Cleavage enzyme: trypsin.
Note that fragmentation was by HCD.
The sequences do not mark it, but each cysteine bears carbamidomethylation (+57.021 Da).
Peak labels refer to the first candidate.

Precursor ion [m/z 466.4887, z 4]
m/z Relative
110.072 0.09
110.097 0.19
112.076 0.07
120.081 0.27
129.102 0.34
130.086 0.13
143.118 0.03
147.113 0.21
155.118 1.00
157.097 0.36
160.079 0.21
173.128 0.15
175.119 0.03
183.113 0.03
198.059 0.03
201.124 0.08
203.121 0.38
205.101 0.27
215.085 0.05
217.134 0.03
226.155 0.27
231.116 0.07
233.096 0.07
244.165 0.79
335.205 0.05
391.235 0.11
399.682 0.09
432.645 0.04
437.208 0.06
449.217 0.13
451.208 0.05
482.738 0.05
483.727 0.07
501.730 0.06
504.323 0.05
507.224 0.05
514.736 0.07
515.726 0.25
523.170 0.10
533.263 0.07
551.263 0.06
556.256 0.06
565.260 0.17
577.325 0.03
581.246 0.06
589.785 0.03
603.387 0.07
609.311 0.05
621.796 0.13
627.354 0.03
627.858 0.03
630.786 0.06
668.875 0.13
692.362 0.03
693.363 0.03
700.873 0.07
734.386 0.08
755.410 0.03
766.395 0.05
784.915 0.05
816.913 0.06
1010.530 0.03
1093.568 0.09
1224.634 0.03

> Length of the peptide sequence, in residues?
The peptide is 15 residues long.

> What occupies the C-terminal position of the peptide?
Lysine, symbol K.

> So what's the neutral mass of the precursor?
1861.926 Da, i.e. (m/z − 1.00728) × 4.

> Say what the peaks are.
147.113 (y1), 244.165 (y2), 391.235 (y3), 504.323 (y4), 603.387 (y5), 627.354 (y10++), 700.873 (y11++), 766.395 (y12++), 816.913 (y13++), 231.116 (b2), 630.786 (b10++), 129.102 (y1-H2O), 130.086 (y1-NH3), 226.155 (y2-H2O), 668.875 (y11-CH4SO++), 692.362 (y11-NH3++), 784.915 (y13-CH4SO++), 203.121 (a2), 110.072 (H immonium), 120.081 (F immonium), 627.858 (y10++ M+1)

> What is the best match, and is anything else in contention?
VMTMM(ox)IRDHEVLFPK (high)

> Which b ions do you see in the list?
b2 and b10.

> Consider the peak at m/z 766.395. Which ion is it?
Peak at m/z 766.395, assigned y12++: the last 12 residues (MMIRDHEVLFPK), charge 2+.

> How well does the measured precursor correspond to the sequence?
That is an error of +0.2 ppm, since the calculated m/z is 466.4886.

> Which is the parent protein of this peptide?
Rho GTPase-activating protein 25 (ARHGAP25, P42331), residues 341 to 355.